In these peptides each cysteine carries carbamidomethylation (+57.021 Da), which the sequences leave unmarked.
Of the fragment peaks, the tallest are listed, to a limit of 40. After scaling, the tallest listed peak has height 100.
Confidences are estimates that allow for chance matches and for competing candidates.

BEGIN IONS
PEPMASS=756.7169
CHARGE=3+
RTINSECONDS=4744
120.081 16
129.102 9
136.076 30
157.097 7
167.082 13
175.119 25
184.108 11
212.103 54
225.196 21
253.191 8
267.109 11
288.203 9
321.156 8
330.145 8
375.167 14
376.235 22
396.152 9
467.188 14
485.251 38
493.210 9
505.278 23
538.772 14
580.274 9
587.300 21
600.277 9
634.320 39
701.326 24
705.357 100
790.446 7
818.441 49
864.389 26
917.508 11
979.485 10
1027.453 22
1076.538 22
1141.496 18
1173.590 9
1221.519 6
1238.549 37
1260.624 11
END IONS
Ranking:
1) [+26.0157]-LVHEEALVIPNYYTDFYR	90%
Modifications: an acetaldehyde adduct on the N-terminus
Calculated mass: 2267.1263 Da
Error: +1.1 ppm
Explained intensity: 77%
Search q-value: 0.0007
Protein: Oligopeptide/dipeptide ABC transporter, periplasmic peptide-binding protein, putative (TDE_0985, Q73P15)
Protein's organism: Treponema denticola
Measured neutral mass: 2267.129 Da
Order not shown by the fragments: L1-H3, F16-Y17
Peaks accounted for: 175.119 (y1), 485.251 (y3), 600.277 (y4), 701.326 (y5), 864.389 (y6), 1027.453 (y7), 1141.496 (y8), 1238.549 (y9), 376.235 (b3), 505.278 (b4), 634.320 (b5), 705.357 (b6), 818.441 (b7), 917.508 (b8), 321.156 (y2-NH3), 1221.519 (y9-NH3), 790.446 (a7), 184.108 (internal-PN-CO), 212.103 (internal-PN), 267.109 (internal-HE), 375.167 (internal-PNY), 396.152 (internal-HEE), 467.188 (internal-HEEA), 120.081 (immonium F), 136.076 (immonium Y)

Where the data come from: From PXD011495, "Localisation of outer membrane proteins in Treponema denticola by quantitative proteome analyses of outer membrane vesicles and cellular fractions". The sample was taken from Treponema denticola ATCC 35405. Enzyme: trypsin. Note that the data were acquired on Q Exactive with HCD fragmentation.